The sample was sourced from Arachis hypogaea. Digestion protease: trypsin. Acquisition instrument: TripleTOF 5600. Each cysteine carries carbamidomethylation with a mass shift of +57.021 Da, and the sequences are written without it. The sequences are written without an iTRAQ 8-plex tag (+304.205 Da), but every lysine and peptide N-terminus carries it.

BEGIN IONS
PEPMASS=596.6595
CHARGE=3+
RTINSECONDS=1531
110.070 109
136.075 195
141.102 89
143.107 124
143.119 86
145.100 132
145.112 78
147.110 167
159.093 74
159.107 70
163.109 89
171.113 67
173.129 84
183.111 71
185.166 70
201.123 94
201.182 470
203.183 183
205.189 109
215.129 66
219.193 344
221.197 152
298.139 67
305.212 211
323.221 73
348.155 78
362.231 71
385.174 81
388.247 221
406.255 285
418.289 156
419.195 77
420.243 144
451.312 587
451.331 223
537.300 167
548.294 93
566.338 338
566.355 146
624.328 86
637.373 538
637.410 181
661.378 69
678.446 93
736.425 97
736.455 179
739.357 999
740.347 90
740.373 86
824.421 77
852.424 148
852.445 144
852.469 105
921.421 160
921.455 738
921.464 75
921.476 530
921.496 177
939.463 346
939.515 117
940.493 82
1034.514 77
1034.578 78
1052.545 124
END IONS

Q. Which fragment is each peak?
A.
y1 +K	451.31
y2 +D	566.34
y3 +A	637.37
y4 +V	736.46
b1 +T	406.26
b2 +M	537.30
b3 +S	624.33
b4 +D	739.36
b5 +L	852.45
b6 +S	939.46
b7 +I	1052.55
b6-H2O	921.46
intact tag	305.21
b4 isotope	740.37

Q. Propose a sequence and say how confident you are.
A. {"TMSDLSIVADK": "99%"}

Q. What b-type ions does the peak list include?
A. b1, b2, b3, b4, b5, b6 and b7.

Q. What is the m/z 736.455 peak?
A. The peak at m/z 736.455 is y4: the last 4 residues (VADK), charge 1+.